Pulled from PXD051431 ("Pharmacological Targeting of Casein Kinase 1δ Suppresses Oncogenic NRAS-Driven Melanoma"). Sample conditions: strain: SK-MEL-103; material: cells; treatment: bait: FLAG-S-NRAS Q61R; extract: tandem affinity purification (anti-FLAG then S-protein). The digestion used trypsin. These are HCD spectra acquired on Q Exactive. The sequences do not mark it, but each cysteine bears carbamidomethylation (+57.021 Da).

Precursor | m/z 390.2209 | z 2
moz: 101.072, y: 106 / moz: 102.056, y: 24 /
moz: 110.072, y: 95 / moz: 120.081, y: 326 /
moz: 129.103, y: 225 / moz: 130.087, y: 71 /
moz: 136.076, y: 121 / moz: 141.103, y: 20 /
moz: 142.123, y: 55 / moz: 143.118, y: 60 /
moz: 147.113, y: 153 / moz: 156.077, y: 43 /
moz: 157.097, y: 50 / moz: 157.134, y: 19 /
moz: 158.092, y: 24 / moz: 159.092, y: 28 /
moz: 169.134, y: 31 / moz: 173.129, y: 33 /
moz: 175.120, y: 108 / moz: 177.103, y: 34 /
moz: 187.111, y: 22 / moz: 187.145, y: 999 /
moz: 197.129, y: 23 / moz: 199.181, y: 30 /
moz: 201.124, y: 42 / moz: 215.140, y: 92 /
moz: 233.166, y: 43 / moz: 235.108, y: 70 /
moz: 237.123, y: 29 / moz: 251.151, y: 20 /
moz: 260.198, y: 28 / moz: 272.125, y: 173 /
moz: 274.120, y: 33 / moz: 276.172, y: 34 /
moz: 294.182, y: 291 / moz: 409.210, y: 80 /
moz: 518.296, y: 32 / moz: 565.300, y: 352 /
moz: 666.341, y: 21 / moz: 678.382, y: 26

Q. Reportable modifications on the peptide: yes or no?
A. No, nothing to report.

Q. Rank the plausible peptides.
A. TIGVDFK - 99%

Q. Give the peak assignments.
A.
mz,ion
120.08,Imm-F
129.10,y1-H2O
130.09,y1-NH3
147.11,y1
157.10,internal GV
187.15,a2
197.13,b2-H2O
215.14,b2
272.13,internal GVD
276.17,y2-H2O
294.18,y2
409.21,y3
565.30,y5
678.38,y6

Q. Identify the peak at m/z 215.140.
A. The ion at m/z 215.140 is b2, corresponding to the first 2 residues (TI), charge 1+.

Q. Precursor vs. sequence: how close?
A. The theoretical value, m/z 390.2185, yields a relative error of +6.1 ppm.

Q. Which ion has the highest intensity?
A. The identity of the m/z 187.145 peak is a2: the first 2 residues (TI), charge 1+, minus CO.

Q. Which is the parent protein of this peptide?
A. Ras-related protein Rab-1A (RAB1A, P62820), residues 43 to 49 (other genes whose proteins hold it: 5).